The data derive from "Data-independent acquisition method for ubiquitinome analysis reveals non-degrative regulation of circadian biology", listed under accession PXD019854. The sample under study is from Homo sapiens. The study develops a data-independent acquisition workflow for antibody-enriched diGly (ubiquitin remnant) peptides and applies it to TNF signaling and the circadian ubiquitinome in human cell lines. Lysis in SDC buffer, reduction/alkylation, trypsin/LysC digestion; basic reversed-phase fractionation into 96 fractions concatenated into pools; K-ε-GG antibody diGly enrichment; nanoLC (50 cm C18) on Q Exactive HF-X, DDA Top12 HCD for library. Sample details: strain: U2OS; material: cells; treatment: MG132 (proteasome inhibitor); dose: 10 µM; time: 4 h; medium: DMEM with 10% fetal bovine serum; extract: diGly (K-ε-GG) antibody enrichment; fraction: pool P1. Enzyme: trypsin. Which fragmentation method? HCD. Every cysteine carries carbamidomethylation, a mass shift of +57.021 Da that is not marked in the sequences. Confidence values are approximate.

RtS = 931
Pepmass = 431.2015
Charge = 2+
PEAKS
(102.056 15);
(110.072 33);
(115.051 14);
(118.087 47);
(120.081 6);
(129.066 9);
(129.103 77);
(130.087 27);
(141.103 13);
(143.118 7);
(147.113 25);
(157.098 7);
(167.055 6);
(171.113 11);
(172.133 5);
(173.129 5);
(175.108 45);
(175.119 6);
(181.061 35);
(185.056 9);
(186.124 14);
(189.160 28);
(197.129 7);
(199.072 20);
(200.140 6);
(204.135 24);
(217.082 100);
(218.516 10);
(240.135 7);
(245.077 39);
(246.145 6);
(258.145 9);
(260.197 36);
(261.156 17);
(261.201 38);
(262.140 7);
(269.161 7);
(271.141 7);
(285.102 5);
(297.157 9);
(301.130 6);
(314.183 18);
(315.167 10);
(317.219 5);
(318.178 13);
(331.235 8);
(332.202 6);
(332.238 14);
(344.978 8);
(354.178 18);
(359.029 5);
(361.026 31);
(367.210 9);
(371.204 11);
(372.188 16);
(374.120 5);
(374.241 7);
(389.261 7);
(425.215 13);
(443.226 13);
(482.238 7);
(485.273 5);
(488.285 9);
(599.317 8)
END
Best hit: DEEK[GG]AGV
ID confidence: 0.98
Mods: a diglycine remnant of ubiquitin on K4
Calculated monoisotopic mass: 860.3876 Da
Precursor mass error: +1.0 ppm
Share of listed intensity explained: 30%
Species: Homo sapiens
Precursor neutral mass: 860.388 Da
Stretches of unproven order: D1-E2
Annotated peaks: 102.056 (E immonium); 118.087 (y1); 157.098 (y2-H2O); 175.108 (y2); 217.082 (a2); 245.077 (b2); 246.145 (y3); 371.204 (int. K[GG]AG); 374.120 (b3); 425.215 (int. EK[GG]A-H2O); 443.226 (int. EK[GG]A); 488.285 (y4); 599.317 (y5-H2O)